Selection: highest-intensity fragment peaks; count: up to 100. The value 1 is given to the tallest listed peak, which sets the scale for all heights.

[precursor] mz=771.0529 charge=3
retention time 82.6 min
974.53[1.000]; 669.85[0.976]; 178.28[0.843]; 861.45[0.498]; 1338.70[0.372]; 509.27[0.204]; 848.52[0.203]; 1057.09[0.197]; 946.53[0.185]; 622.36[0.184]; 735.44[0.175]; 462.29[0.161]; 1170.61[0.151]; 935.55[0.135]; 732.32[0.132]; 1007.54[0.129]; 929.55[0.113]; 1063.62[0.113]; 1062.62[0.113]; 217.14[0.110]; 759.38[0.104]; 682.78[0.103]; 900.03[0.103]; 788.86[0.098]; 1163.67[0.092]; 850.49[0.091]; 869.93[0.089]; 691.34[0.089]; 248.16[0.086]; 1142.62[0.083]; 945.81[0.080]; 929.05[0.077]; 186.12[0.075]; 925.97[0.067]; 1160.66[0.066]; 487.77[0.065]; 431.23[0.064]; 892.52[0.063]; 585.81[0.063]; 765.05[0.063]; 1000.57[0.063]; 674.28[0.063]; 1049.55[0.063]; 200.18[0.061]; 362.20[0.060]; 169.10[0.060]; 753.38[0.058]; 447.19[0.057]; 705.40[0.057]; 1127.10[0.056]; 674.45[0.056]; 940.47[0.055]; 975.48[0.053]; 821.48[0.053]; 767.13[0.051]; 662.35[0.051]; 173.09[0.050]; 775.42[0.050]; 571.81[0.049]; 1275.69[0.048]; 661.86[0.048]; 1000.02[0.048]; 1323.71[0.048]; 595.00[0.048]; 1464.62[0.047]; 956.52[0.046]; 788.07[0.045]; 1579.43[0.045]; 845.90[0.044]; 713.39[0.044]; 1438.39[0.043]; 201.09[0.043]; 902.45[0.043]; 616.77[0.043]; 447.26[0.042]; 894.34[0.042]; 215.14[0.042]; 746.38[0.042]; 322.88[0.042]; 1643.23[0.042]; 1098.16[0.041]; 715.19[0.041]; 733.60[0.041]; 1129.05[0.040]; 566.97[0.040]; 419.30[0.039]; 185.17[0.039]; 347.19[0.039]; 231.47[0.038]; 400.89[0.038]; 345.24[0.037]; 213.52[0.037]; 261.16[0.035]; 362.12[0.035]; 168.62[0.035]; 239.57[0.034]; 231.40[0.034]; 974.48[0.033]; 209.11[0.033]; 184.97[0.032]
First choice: MLHQFEM[Oxidation]NTTDVLLLFTNK
P(correct): 80%
Could also be: M[Oxidation]LHQFEMNTTDVLLLFTNK (15%)
Protein: DNA topoisomerase 4 subunit A (parC, Q45066) | Position in protein: 539-557 | Species: Bacillus subtilis
Peak identities under the best match: 173.09 y3-17^2 | 217.14 a2 | 261.16 y2 | 362.20 y3 | 509.27 y4 | 622.36 y5 | 674.28 b11-17^2 | 682.78 b11^2 | 732.32 b12^2 | 735.44 y6 | 765.05 p-18^3 | 788.86 b13^2 | 848.52 y7 | 975.48 b16^2 | 1062.62 y9 | 1063.62 y9 M+1 | 1163.67 y10

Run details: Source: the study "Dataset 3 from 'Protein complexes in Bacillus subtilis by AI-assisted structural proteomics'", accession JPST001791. The sample analysed here came from Bacillus subtilis subsp. subtilis str. 168. Sample conditions: strain: 168; material: cells, soluble proteome; treatment: in-cell crosslinking with DSSO; extract: crosslinked peptides enriched by cation exchange and size exclusion chromatography. Digestion enzyme: trypsin. Analysis was carried out on Orbitrap Fusion Lumos.